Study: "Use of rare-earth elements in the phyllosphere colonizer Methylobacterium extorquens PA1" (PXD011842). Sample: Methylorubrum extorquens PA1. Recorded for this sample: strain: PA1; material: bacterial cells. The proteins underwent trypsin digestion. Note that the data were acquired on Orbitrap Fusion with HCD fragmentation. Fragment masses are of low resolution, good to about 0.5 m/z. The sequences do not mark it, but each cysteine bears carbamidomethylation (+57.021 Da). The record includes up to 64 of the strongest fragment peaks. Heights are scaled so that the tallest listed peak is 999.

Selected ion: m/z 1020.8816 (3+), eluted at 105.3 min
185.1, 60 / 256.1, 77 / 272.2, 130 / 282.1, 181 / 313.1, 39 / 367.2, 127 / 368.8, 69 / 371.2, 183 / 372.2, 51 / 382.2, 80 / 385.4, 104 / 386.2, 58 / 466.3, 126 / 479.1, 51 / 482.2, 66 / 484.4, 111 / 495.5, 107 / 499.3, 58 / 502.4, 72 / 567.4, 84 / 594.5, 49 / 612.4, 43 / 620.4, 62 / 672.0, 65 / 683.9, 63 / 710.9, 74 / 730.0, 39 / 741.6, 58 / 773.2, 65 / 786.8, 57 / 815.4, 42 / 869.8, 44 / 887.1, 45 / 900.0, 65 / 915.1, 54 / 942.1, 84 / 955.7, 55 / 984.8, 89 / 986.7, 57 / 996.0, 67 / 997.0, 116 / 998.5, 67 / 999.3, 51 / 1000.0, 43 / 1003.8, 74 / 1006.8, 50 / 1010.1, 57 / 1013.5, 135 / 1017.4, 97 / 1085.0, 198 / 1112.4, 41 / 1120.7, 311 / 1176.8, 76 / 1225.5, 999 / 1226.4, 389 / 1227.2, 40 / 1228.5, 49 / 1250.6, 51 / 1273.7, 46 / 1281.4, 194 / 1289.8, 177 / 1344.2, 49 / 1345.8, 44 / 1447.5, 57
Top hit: VSLALQPIATALFANSPFTDGRPNGFLSR [90%]
Molecular formula: C139H218N38O40 | Share of listed intensity explained: 35% | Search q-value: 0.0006 | Measured neutral mass: 3059.623 Da
Fragment annotation:
mz,ion
272.2,a3
371.2,b4
372.2,b4 iso1
466.3,b5-H2O
484.4,b5
502.4,y9(2+)
594.5,b6-H2O
612.4,b6
942.1,y17(2+)
998.5,y18(2+)
1085.0,y20(2+)
1176.8,y22(2+)
1225.5,y23(2+)
1345.8,y25(2+)